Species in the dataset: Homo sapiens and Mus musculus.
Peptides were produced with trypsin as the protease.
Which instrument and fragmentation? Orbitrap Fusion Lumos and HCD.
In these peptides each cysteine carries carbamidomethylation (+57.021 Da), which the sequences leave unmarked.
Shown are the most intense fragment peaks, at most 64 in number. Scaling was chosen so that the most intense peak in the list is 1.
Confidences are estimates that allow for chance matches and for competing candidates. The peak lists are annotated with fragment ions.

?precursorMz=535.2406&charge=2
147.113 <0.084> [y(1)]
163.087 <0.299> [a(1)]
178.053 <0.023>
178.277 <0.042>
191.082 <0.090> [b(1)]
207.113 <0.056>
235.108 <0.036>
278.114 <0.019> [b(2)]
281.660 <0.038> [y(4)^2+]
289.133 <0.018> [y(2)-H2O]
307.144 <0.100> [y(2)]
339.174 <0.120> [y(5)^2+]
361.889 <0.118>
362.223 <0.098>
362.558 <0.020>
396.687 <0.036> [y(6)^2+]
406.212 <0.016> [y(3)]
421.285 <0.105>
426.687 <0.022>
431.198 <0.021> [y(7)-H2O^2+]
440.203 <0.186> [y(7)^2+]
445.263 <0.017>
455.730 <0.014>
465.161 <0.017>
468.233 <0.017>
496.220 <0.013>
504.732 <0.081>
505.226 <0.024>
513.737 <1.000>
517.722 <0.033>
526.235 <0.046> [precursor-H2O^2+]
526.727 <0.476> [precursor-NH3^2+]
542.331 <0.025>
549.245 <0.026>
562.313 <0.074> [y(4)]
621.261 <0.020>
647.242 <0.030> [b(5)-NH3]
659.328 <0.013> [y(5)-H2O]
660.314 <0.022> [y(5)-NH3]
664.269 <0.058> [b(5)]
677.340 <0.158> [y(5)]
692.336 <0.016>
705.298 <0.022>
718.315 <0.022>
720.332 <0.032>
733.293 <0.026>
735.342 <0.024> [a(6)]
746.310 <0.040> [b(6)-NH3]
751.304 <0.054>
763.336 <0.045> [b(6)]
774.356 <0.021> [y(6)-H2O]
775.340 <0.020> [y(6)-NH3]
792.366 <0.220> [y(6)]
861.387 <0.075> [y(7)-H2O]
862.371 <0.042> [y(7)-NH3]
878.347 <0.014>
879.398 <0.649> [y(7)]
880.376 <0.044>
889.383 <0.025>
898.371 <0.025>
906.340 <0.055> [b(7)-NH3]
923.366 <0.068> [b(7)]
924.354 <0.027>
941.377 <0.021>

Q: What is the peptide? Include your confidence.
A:
  (+43.01)-FSDDRVCK: 0.90